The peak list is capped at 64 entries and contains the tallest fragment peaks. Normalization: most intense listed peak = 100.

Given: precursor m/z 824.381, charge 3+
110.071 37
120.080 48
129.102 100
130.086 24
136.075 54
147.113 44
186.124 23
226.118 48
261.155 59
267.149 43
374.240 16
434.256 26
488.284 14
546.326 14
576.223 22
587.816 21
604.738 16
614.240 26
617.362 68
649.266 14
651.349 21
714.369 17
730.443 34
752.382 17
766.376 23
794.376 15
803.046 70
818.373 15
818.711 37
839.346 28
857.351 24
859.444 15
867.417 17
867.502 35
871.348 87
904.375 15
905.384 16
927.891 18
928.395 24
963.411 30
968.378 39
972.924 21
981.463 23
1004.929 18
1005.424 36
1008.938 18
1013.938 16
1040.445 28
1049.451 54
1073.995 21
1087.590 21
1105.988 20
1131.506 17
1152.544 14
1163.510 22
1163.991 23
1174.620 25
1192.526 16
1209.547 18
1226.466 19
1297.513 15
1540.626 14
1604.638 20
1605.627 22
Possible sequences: {"M[Oxidation]GYDRDVN[Deamidated]GGSGASGYHIATALNK": "95%"}
Modified residues: oxidation on M1 and deamidation on N8; Matched intensity: 68%; Cleavages seen: 12 of 23; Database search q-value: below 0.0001; Precursor neutral mass: 2470.121 Da; Order not shown by the fragments: M1-N8, G9-G12, G15-Y16
Explained peaks:
110.071 37 imm(H)
120.080 48 none
129.102 100 y1-H2O
130.086 24 y1-NH3
136.075 54 imm(Y)
147.113 44 y1
186.124 23 none
226.118 48 none
261.155 59 y2
267.149 43 none
374.240 16 y3
434.256 26 y8++
488.284 14 none
546.326 14 y5
576.223 22 b11-H2O++
587.816 21 y11++
604.738 16 b12-H2O++
614.240 26 none
617.362 68 y6
649.266 14 b13++
651.349 21 none
714.369 17 none
730.443 34 y7
752.382 17 y16++
766.376 23 none
794.376 15 none
803.046 70 prec-CH4SO+++
818.373 15 prec-H2O+++
818.711 37 prec-NH3+++
839.346 28 none
857.351 24 none
859.444 15 none
867.417 17 none
867.502 35 y8
871.348 87 b17++
904.375 15 b8-CH4SO
905.384 16 b8-CH4SO M+1
927.891 18 b18++
928.395 24 b18++ M+1
963.411 30 b19++
968.378 39 b8
972.924 21 none
981.463 23 none
1004.929 18 b20-H2O++
1005.424 36 b20-NH3++
1008.938 18 none
1013.938 16 b20++
1040.445 28 b21-H2O++
1049.451 54 b21++
1073.995 21 none
1087.590 21 y10
1105.988 20 b22++
1131.506 17 none
1152.544 14 none
1163.510 22 none
1163.991 23 none
1174.620 25 y11
1192.526 16 none
1209.547 18 none
1226.466 19 b12
1297.513 15 b13
1540.626 14 b16-CH4SO
1604.638 20 b16
1605.627 22 none

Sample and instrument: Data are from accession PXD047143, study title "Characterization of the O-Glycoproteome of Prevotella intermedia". The sample material stems from Prevotella intermedia ATCC 25611 = DSM 20706. Sample details: strain: ATCC 25611. Proteins were digested with trypsin. Mass spectrometer: Orbitrap Fusion Lumos.